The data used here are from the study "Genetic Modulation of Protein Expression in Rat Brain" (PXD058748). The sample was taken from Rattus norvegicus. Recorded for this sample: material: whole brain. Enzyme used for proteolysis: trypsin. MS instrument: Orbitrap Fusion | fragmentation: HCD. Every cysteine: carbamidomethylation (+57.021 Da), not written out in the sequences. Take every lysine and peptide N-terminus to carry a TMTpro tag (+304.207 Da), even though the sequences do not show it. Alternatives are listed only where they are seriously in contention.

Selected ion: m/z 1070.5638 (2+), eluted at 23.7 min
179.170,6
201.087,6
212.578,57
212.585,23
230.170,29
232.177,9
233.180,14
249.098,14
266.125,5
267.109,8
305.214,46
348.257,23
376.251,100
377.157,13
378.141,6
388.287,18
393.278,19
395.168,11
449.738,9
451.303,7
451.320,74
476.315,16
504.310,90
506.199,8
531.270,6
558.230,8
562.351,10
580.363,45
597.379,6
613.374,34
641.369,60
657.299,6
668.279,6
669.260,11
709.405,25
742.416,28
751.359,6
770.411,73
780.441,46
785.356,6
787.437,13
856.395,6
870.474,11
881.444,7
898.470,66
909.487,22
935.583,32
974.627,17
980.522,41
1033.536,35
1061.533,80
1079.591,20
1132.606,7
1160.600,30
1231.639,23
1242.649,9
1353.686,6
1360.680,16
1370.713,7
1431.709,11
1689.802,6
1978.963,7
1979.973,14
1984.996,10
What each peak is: 451.320 [y1]; 580.363 [y2]; 709.405 [y3]; 780.441 [y4]; 909.487 [y5]; 980.522 [y6]; 1079.591 [y7]; 1242.649 [y8]; 1370.713 [y9]; 376.251 [b1]; 504.310 [b2]; 641.369 [b3]; 770.411 [b4]; 898.470 [b5]; 1061.533 [b6]; 531.270 [b6²⁺]; 1160.600 [b7]; 1231.639 [b8]; 1360.680 [b9]; 1431.709 [b10]; 1689.802 [b12]; 562.351 [y2-H2O]; 1353.686 [y9-NH3]; 881.444 [b5-NH3]; 348.257 [a1]; 476.315 [a2]; 613.374 [a3]; 742.416 [a4]; 870.474 [a5]; 1033.536 [a6]; 1132.606 [a7]; 201.087 [int(AE)]; 249.098 [int(HE-H2O)]; 266.125 [int(QH)]; 267.109 [int(HE)]; 377.157 [int(QHE-H2O)]; 395.168 [int(QHE)]; 558.230 [int(HEQY)]; 305.214 [cleaved tag]
Putative peptide: AQHEQYVAEAEEK - 99%
Mods: only the fixed ones | Molecular formula: C81[13C]14H148N20[15N]4O31 | Explained intensity: 77% | Bonds covered: 12 of 12 | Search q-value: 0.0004 | Species: Rattus norvegicus | Residues whose order the peaks leave open: none